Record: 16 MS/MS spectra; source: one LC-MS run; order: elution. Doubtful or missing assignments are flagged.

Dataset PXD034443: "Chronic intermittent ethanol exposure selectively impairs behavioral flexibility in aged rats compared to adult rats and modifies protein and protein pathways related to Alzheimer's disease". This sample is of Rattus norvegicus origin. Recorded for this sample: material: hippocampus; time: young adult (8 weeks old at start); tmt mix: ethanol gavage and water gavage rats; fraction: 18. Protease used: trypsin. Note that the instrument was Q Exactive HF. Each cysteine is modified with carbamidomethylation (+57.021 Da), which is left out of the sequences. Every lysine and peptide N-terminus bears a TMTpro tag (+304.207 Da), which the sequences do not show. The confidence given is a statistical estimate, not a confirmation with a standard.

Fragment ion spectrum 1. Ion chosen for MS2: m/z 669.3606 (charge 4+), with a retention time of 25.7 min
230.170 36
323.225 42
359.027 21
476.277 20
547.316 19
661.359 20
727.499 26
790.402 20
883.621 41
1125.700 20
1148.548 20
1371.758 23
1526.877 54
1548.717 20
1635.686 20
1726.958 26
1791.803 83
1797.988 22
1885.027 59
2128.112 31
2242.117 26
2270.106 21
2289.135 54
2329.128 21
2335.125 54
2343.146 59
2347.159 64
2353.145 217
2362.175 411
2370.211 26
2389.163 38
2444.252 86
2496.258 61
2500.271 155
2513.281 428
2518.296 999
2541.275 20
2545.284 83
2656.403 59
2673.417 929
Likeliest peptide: GNANESAAEERDQDKK (fairly high)
Mods: only the fixed ones
Theoretical neutral mass: 2673.4140 Da
Error: -0.3 ppm
Marked peaks: 883.621 is y2 +KK, 1526.877 is y7, 1726.958 is y9 +AE, 1797.988 is y10 +A, 1885.027 is y11 +S, 2128.112 is y13 +NE, 476.277 is b2 +GN, 547.316 is b3 +A, 661.359 is b4 +N, 790.402 is b5 +E, 1148.548 is b9, 1548.717 is b12 +ERD, 1791.803 is b14 +QD

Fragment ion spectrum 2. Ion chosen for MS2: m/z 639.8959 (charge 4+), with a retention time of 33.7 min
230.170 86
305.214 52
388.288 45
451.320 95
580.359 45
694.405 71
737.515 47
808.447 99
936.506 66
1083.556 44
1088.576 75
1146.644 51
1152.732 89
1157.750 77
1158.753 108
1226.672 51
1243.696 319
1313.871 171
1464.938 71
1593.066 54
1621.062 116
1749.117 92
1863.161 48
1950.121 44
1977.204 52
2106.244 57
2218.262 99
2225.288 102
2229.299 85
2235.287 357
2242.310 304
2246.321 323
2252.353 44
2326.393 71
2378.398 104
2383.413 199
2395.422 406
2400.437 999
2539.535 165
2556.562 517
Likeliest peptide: KSGKPPLQNNEK (high)
Mods: only the fixed ones
Theoretical neutral mass: 2555.5541 Da
Error: +0.1 ppm
Marked peaks: 451.320 is y1 +K, 580.359 is y2 +E, 694.405 is y3 +N, 808.447 is y4 +N, 936.506 is y5 +Q, 1146.644 is y7 +PL, 1243.696 is y8 +P, 737.515 is b1 +K, 1313.871 is b4 +SGK, 1621.062 is b7 +PPL, 1749.117 is b8 +Q, 1863.161 is b9 +N, 1977.204 is b10 +N, 2106.244 is b11 +E, 1226.672 is y8-17, 1593.066 is a7, 2556.562 is p, 305.214 is whole tag

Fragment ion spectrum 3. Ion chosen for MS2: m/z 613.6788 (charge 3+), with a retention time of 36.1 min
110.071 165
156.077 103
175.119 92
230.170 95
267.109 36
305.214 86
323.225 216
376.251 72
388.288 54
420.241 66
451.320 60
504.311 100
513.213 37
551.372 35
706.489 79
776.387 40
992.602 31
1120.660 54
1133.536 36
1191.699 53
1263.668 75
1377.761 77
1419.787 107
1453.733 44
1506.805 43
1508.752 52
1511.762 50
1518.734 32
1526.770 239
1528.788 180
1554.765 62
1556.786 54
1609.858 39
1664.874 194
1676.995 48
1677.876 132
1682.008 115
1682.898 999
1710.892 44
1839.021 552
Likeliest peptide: DNQNLEDKVR (fairly high)
Mods: only the fixed ones
Theoretical neutral mass: 1838.0143 Da
Error: +0.1 ppm
Marked peaks: 175.119 is y1 +R, 706.489 is y3 +KV, 1419.787 is y9, 420.241 is b1 +D, 776.387 is b4 +NQN, 1133.536 is b7 +LED, 1839.021 is p, 305.214 is whole tag

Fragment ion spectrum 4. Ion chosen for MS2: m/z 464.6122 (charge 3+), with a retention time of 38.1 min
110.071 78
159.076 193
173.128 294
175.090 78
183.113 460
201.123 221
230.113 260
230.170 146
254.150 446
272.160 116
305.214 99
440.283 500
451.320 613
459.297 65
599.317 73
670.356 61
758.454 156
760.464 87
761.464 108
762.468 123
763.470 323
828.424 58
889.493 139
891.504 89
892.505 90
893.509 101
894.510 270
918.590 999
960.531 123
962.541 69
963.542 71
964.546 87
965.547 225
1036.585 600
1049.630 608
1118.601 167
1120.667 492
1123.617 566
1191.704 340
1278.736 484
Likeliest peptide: ISAAMYK (low); MASSFLK (very low)
Different peptides fit this precursor.
Marked peaks, assuming the first: 451.320 is y1 +K, 305.214 is whole tag

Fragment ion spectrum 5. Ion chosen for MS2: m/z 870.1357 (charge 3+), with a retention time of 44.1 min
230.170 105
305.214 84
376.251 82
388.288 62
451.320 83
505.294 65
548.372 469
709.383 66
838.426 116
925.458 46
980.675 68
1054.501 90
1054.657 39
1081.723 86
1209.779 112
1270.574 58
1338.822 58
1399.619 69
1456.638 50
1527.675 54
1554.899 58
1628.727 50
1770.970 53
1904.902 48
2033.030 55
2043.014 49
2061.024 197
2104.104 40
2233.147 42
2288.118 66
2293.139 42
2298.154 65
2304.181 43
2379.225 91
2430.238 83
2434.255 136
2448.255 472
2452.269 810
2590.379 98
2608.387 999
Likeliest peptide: AEGFESESEEGATKPK (high)
Mods: only the fixed ones
Theoretical neutral mass: 2607.3850 Da
Error: +0.1 ppm
Marked peaks: 451.320 is y1 +K, 548.372 is y2 +P, 980.675 is y3 +K, 1081.723 is y4 +T, 1209.779 is y6 +GA, 1338.822 is y7 +E, 1554.899 is y9 +SE, 1770.970 is y11 +SE, 2104.104 is y14 +GFE, 2233.147 is y15 +E, 376.251 is b1 +A, 505.294 is b2 +E, 709.383 is b4 +GF, 838.426 is b5 +E, 925.458 is b6 +S, 1054.501 is b7 +E, 1270.574 is b9 +SE, 1399.619 is b10 +E, 1456.638 is b11 +G, 1527.675 is b12 +A, 1628.727 is b13 +T, 2061.024 is b14 +K, 2043.014 is b14-18, 2033.030 is a14, 2608.387 is p, 305.214 is whole tag

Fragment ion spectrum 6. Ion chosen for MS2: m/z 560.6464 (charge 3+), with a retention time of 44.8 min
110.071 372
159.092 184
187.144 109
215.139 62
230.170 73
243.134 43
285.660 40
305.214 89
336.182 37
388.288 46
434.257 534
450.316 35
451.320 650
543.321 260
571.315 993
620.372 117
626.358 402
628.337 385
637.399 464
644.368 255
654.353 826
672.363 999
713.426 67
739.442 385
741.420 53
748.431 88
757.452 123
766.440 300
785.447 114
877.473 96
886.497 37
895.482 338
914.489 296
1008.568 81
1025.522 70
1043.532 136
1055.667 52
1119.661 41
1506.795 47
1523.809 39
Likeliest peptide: EHTIEEWK (high)
Mods: only the fixed ones
Theoretical neutral mass: 1678.9176 Da
Error: -0.1 ppm
Marked peaks: 451.320 is y1 +K, 637.399 is y2 +W, 766.440 is y3 +E, 895.482 is y4 +E, 1008.568 is y5 +I, 434.257 is b1 +E, 571.315 is b2 +H, 672.363 is b3 +T, 785.447 is b4 +I, 914.489 is b5 +E, 1043.532 is b6 +E, 620.372 is y2-17, 748.431 is y3-18, 877.473 is y4-18, 654.353 is b3-18, 1025.522 is b6-18, 543.321 is a2, 644.368 is a3, 757.452 is a4, 886.497 is a5, 187.144 is internal TI-28, 215.139 is internal TI, 243.134 is internal IE, 110.071 is imm. H, 159.092 is imm. W, 305.214 is whole tag

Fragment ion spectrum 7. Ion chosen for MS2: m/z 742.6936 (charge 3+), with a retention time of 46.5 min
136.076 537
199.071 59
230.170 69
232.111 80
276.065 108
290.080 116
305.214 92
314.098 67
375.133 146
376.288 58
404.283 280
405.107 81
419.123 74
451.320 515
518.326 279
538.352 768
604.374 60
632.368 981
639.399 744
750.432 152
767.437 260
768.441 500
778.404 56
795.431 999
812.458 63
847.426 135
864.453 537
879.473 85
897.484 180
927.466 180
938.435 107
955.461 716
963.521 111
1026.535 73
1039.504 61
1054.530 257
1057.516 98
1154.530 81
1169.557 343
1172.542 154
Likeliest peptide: VNNYCVDCEETSK (high)
Mods: only the fixed ones
Theoretical neutral mass: 2225.0590 Da
Error: +0.0 ppm
Marked peaks: 451.320 is y1 +K, 538.352 is y2 +S, 639.399 is y3 +T, 768.441 is y4 +E, 897.484 is y5 +E, 1057.516 is y6 +C, 1172.542 is y7 +D, 404.283 is b1 +V, 518.326 is b2 +N, 632.368 is b3 +N, 795.431 is b4 +Y, 955.461 is b5 +C, 1054.530 is b6 +V, 1169.557 is b7 +D, 750.432 is y4-18, 879.473 is y5-18, 1039.504 is y6-18, 1154.530 is y7-18, 778.404 is b4-17, 938.435 is b5-17, 376.288 is a1, 604.374 is a3, 767.437 is a4, 927.466 is a5, 1026.535 is a6, 276.065 is internal DC, 290.080 is internal CE, 375.133 is internal CVD, 405.107 is internal DCE, 419.123 is internal CEE, 136.076 is imm. Y, 305.214 is whole tag

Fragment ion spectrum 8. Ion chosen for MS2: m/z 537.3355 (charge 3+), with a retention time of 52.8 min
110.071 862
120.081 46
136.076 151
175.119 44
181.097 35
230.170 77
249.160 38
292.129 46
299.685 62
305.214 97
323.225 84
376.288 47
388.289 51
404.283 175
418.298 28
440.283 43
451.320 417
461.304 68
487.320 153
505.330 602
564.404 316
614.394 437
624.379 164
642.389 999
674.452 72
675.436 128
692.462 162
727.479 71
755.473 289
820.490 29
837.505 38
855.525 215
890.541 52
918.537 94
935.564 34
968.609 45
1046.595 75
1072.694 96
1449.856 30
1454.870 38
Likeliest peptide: VTHLYQLK (high)
Mods: only the fixed ones
Theoretical neutral mass: 1608.9849 Da
Error: -0.1 ppm
Marked peaks: 451.320 is y1 +K, 564.404 is y2 +L, 692.462 is y3 +Q, 855.525 is y4 +Y, 968.609 is y5 +L, 404.283 is b1 +V, 505.330 is b2 +T, 642.389 is b3 +H, 755.473 is b4 +L, 918.537 is b5 +Y, 1046.595 is b6 +Q, 674.452 is y3-18, 675.436 is y3-17, 487.320 is b2-18, 624.379 is b3-18, 376.288 is a1, 614.394 is a3, 727.479 is a4, 890.541 is a5, 292.129 is internal YQ, 110.071 is imm. H, 136.076 is imm. Y, 305.214 is whole tag

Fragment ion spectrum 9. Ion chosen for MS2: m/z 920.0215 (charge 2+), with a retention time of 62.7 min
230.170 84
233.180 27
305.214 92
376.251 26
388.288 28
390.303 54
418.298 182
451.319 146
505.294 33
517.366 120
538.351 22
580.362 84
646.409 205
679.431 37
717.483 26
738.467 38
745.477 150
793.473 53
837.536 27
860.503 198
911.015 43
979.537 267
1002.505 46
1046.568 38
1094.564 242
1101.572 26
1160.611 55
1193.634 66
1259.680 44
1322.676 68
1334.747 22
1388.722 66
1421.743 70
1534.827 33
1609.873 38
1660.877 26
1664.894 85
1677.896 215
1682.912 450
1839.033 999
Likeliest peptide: AEGPEVDVSLSK (fairly high)
Mods: only the fixed ones
Theoretical neutral mass: 1838.0282 Da
Error: +0.1 ppm
Marked peaks: 451.319 is y1 +K, 538.351 is y2 +S, 738.467 is y4 +SL, 837.536 is y5 +V, 1334.747 is y10, 376.251 is b1 +A, 505.294 is b2 +E, 1002.505 is b7, 1101.572 is b8 +V, 1388.722 is b11 +SLS, 911.015 is p-18(2+), 1839.033 is p, 305.214 is whole tag

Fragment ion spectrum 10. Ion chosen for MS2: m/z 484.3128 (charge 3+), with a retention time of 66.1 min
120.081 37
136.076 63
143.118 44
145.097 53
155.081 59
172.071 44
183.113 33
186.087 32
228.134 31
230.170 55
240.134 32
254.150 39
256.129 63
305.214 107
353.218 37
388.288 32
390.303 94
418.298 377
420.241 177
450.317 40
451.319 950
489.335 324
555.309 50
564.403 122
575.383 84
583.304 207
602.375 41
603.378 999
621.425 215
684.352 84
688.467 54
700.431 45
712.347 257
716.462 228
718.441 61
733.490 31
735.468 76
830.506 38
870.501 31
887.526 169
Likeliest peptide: IANLNGLK (high)
Mods: only the fixed ones
Theoretical neutral mass: 1449.9164 Da
Error: +0.1 ppm
Marked peaks: 451.319 is y1 +K, 564.403 is y2 +L, 621.425 is y3 +G, 735.468 is y4 +N, 418.298 is b1 +I, 489.335 is b2 +A, 603.378 is b3 +N, 716.462 is b4 +L, 830.506 is b5 +N, 887.526 is b6 +G, 718.441 is y4-17, 870.501 is b6-17, 390.303 is a1, 575.383 is a3, 688.467 is a4, 172.071 is internal NG, 186.087 is internal AN, 228.134 is internal NL, 305.214 is whole tag

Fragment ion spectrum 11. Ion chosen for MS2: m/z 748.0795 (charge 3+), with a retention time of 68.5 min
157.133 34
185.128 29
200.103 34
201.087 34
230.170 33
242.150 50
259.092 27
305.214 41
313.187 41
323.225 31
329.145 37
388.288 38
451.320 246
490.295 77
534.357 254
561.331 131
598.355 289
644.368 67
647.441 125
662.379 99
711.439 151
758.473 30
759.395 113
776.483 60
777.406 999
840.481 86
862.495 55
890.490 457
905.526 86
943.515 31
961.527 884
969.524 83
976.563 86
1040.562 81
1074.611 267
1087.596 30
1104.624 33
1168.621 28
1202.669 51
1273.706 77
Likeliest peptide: GQATDIAIQAEEIM(ox)K (high)
Mods: oxidation on M14
Theoretical neutral mass: 2241.2172 Da
Error: -0.2 ppm
Marked peaks: 451.320 is y1 +K, 598.355 is y2 +M(ox), 711.439 is y3 +I, 840.481 is y4 +E, 969.524 is y5 +E, 1040.562 is y6 +A, 1168.621 is y7 +Q, 490.295 is b2 +GQ, 561.331 is b3 +A, 662.379 is b4 +T, 777.406 is b5 +D, 890.490 is b6 +I, 961.527 is b7 +A, 1074.611 is b8 +I, 1202.669 is b9 +Q, 1273.706 is b10 +A, 534.357 is y2-64, 647.441 is y3-64, 776.483 is y4-64, 905.526 is y5-64, 976.563 is y6-64, 1104.624 is y7-64, 644.368 is b4-18, 759.395 is b5-18, 943.515 is b7-18, 862.495 is a6, 157.133 is internal IA-28, 185.128 is internal IA, 200.103 is internal QA, 201.087 is internal AE, 242.150 is internal IQ, 259.092 is internal EE, 313.187 is internal AIQ, 329.145 is internal QAE, 305.214 is whole tag

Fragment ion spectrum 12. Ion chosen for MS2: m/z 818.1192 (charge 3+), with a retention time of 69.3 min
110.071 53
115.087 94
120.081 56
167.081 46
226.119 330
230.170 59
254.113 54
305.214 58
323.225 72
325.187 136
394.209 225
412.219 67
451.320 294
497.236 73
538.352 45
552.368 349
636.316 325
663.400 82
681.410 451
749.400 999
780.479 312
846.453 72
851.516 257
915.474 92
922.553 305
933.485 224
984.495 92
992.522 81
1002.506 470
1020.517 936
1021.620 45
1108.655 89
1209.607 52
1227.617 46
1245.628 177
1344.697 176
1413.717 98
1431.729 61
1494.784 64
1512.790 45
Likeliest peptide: SEDLPSSPQVSVAAVETK (high)
Mods: only the fixed ones
Theoretical neutral mass: 2451.3354 Da
Error: +0.2 ppm
Marked peaks: 451.320 is y1 +K, 552.368 is y2 +T, 681.410 is y3 +E, 780.479 is y4 +V, 851.516 is y5 +A, 922.553 is y6 +A, 1021.620 is y7 +V, 1108.655 is y8 +S, 636.316 is b3 +SED, 749.400 is b4 +L, 846.453 is b5 +P, 933.485 is b6 +S, 1020.517 is b7 +S, 1245.628 is b9 +PQ, 1344.697 is b10 +V, 1431.729 is b11 +S, 663.400 is y3-18, 915.474 is b6-18, 1002.506 is b7-18, 1227.617 is b9-18, 1413.717 is b11-18, 1512.790 is b12-18, 992.522 is a7, 226.119 is internal PQ, 325.187 is internal PQV, 412.219 is internal SPQV, 497.236 is internal PSSPQ, 305.214 is whole tag

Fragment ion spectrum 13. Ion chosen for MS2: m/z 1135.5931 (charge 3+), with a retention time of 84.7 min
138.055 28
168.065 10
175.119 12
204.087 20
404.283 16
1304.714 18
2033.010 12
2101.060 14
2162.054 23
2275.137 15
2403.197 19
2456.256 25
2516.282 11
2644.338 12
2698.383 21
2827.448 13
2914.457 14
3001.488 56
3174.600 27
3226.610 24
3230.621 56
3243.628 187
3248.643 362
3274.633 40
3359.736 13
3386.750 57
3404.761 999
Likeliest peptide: VSSELEQARPQTSGEEELQLQLALAMSR (fairly high)
Mods: only the fixed ones
Theoretical neutral mass: 3403.7578 Da
Error: -0.1 ppm
Marked peaks: 175.119 is y1 +R, 2101.060 is y19, 2456.256 is y22 +QAR, 2698.383 is y24 +LE, 2827.448 is y25 +E, 2914.457 is y26 +S, 3001.488 is y27 +S, 404.283 is b1 +V, 1304.714 is b9, 2033.010 is b16, 2162.054 is b17 +E, 2275.137 is b18 +L, 2403.197 is b19 +Q, 2516.282 is b20 +L, 2644.338 is b21 +Q, 3404.761 is p

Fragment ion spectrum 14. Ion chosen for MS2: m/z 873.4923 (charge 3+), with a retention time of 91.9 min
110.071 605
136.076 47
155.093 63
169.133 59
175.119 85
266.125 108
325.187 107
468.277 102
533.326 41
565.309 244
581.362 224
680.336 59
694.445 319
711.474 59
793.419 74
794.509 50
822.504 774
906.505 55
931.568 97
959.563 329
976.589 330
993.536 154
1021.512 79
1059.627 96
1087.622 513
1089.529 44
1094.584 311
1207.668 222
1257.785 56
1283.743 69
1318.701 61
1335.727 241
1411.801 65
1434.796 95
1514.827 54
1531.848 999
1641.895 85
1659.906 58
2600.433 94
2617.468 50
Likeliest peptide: YLLQHQPVQLTSLLDQYVR (high)
Mods: only the fixed ones
Theoretical neutral mass: 2617.4553 Da
Error: -0.1 ppm
Marked peaks: 175.119 is y1 +R, 565.309 is y4 +QYV, 680.336 is y5 +D, 793.419 is y6 +L, 906.505 is y7 +L, 993.536 is y8 +S, 1094.584 is y9 +T, 1207.668 is y10 +L, 1335.727 is y11 +Q, 1434.796 is y12 +V, 1531.848 is y13 +P, 1659.906 is y14 +Q, 468.277 is b1 +Y, 581.362 is b2 +L, 694.445 is b3 +L, 822.504 is b4 +Q, 959.563 is b5 +H, 1087.622 is b6 +Q, 1283.743 is b8 +PV, 1411.801 is b9 +Q, 1318.701 is y11-17, 1514.827 is y13-17, 1641.895 is y14-18, 794.509 is a4, 931.568 is a5, 1059.627 is a6, 266.125 is internal QH, 325.187 is internal QPV, 110.071 is imm. H, 136.076 is imm. Y

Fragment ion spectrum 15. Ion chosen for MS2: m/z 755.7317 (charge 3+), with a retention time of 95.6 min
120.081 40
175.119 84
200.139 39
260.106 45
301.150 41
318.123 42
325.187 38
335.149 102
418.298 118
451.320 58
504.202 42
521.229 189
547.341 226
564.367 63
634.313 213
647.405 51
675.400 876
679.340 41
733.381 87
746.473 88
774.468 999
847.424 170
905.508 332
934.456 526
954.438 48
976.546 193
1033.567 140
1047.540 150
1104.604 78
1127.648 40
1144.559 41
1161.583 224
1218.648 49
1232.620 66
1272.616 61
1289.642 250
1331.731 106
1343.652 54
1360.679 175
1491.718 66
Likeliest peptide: LEQVMAGANLSNVLWCR (high)
Mods: only the fixed ones
Theoretical neutral mass: 2264.1730 Da
Error: +0.1 ppm
Marked peaks: 175.119 is y1 +R, 335.149 is y2 +C, 521.229 is y3 +W, 634.313 is y4 +L, 733.381 is y5 +V, 847.424 is y6 +N, 934.456 is y7 +S, 1047.540 is y8 +L, 1161.583 is y9 +N, 1232.620 is y10 +A, 1289.642 is y11 +G, 1360.679 is y12 +A, 1491.718 is y13 +M, 418.298 is b1 +L, 547.341 is b2 +E, 675.400 is b3 +Q, 774.468 is b4 +V, 905.508 is b5 +M, 976.546 is b6 +A, 1033.567 is b7 +G, 1104.604 is b8 +A, 1218.648 is b9 +N, 1331.731 is b10 +L, 318.123 is y2-17, 504.202 is y3-17, 1144.559 is y9-17, 1272.616 is y11-17, 1343.652 is y12-17, 647.405 is a3, 746.473 is a4, 260.106 is internal MAG, 301.150 is internal SNV

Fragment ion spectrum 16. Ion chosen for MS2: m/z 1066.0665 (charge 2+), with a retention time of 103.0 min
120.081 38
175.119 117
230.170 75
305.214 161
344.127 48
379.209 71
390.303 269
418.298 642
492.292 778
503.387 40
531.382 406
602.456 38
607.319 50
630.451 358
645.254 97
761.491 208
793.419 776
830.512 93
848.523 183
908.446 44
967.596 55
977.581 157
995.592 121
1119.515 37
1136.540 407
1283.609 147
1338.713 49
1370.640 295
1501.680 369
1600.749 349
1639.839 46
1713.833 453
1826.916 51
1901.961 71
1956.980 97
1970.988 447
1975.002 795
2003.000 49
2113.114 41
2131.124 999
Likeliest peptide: IIVMSFPMDSVDIGFR (high)
Mods: only the fixed ones
Theoretical neutral mass: 2130.1178 Da
Error: +0.3 ppm
Marked peaks: 175.119 is y1 +R, 379.209 is y3 +GF, 492.292 is y4 +I, 607.319 is y5 +D, 793.419 is y7 +SV, 908.446 is y8 +D, 1136.540 is y10 +PM, 1283.609 is y11 +F, 1370.640 is y12 +S, 1501.680 is y13 +M, 1600.749 is y14 +V, 1713.833 is y15 +I, 418.298 is b1 +I, 531.382 is b2 +I, 630.451 is b3 +V, 761.491 is b4 +M, 848.523 is b5 +S, 995.592 is b6 +F, 1338.713 is b9 +PMD, 1639.839 is b12 +SVD, 1119.515 is y10-17, 830.512 is b5-18, 977.581 is b6-18, 390.303 is a1, 503.387 is a2, 602.456 is a3, 967.596 is a6, 2131.124 is p, 344.127 is internal PMD, 645.254 is internal PMDSVD, 120.081 is imm. F, 305.214 is whole tag